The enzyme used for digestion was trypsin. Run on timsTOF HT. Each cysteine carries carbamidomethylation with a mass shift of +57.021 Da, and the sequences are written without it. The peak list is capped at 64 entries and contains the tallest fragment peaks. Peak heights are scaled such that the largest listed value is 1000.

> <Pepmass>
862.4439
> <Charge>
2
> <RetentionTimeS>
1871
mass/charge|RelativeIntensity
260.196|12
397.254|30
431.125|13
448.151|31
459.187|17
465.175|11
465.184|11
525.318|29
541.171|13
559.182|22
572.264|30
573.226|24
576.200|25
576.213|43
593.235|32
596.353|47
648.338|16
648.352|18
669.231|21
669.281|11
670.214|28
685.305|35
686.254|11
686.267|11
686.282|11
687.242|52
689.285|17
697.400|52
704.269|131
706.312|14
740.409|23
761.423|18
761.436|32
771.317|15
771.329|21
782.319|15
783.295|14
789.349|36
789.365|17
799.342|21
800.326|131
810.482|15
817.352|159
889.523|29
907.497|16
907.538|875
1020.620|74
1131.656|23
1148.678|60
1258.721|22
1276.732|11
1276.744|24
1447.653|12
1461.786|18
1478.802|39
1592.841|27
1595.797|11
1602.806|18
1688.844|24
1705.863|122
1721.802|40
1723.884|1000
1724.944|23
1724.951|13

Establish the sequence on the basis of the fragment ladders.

The 2+ precursor at m/z 862.4439 corresponds to a neutral mass of 1722.873 Da.

Reading the y ions from the C-terminus, with water plus a proton (19.018) as the start:
y2 260.196: +241.178 = possibly K + L/I (order not shown)
y3 397.254: +137.058 = H
y4 525.318: +128.064 = Q
y5 596.353: +71.035 = A
y6 697.400: +101.047 = T
y7 810.482: +113.082 = L/I
y8 907.538: +97.056 = P
y9 1020.620: +113.082 = L/I
y10 1148.678: +128.058 = Q
y11 1276.732: +128.054 = Q
y13 1478.802: +202.070 = possibly A + M, or D + S (order not shown)
y14 1592.841: +114.039 = N
Last y ion to whole peptide (MH+): 131.04 = M

b ions read from the N-terminal end; the starting point is a proton (1.007):
b 448.151: +447.144 = unidentified residues
b 576.213: +128.062 = Q
b 704.269: +128.056 = Q
b 817.352: +113.083 = L/I

These singly charged ions give only part of the sequence: MN<gap 202.070>QQLPLTAQH<gap 241.178>. I and L are not distinguished.

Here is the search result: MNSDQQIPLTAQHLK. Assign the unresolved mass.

202.070 Da is SD, whose residues add up to 202.059.
241.178 Da is LK, whose residues add up to 241.179.
Peptide mass: 1722.872 Da (calculated).

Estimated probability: 99%
Assignments: 260.196 y2; 397.254 y3; 525.318 y4; 596.353 y5; 697.400 y6; 810.482 y7; 907.538 y8; 1020.620 y9; 1148.678 y10; 1276.732 y11; 1478.802 y13; 1592.841 y14; 448.151 b4; 576.213 b5; 704.269 b6; 817.352 b7; 889.523 y8-H2O; 1131.656 y10-NH3; 1258.721 y11-H2O; 1461.786 y13-NH3; 431.125 b4-NH3; 559.182 b5-NH3; 686.254 b6-H2O; 687.242 b6-NH3; 799.342 b7-H2O; 800.326 b7-NH3; 1447.653 b13-NH3; 1723.884 prec; 459.187 SDQQ internal; 648.352 PLTAQH internal